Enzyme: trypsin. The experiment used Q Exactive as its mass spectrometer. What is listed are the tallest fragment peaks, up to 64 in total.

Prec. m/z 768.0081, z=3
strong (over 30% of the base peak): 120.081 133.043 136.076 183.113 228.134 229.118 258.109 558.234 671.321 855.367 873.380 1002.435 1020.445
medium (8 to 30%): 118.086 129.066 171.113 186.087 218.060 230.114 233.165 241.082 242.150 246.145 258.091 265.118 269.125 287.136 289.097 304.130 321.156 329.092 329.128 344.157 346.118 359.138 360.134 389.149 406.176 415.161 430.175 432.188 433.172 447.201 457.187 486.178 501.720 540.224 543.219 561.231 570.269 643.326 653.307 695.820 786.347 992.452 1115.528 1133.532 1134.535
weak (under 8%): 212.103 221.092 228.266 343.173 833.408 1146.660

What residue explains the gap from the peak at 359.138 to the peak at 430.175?
The step is 71.037; alanine (A) has residue mass 71.037 and matches it.

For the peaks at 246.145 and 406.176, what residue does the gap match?
The spacing of 160.031 matches cysteine (C) with carbamidomethylation, whose residue mass is 160.031.

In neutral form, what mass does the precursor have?
2301.002 Da, found by subtracting 1.00728 from the m/z and multiplying the difference by 3.

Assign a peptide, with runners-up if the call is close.
* TPC[+57.0215]AQLN[+0.9840]SFLQEYGTQGC[+57.0215]QV [99%]

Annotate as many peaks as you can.
y1 = 118.09, imm(F) = 120.08, imm(C(cam)) = 133.04, imm(Y) = 136.08, a2 = 171.11, internal-QG = 186.09, internal-TQ-H2O = 212.10, internal-GC[+57.0215] = 218.06, internal-YG = 221.09, y2-H2O = 228.13, y2-NH3 = 229.12, internal-TQ = 230.11, internal-QL = 242.15, y2 = 246.15, internal-PC[+57.0215] = 258.09, internal-QE = 258.11, internal-GTQ-H2O = 269.13, internal-GTQ = 287.14, internal-C[+57.0215]Q = 289.10, internal-PC[+57.0215]A = 329.13, internal-GTQG = 344.16, internal-QGC[+57.0215] = 346.12, b3 = 359.14, internal-C[+57.0215]AQ = 360.13, y3-NH3 = 389.15, y3 = 406.18, b4 = 430.18, internal-PC[+57.0215]AQ = 457.19, b5-H2O = 540.22, b5 = 558.23, internal-PC[+57.0215]AQL = 570.27, a6 = 643.33, b6-H2O = 653.31, b6 = 671.32, b7 = 786.35, b8-H2O = 855.37, b8 = 873.38, a9 = 992.45, b9-H2O = 1002.44, b9 = 1020.45, b10-H2O = 1115.53, b10 = 1133.53, b10 iso1 = 1134.54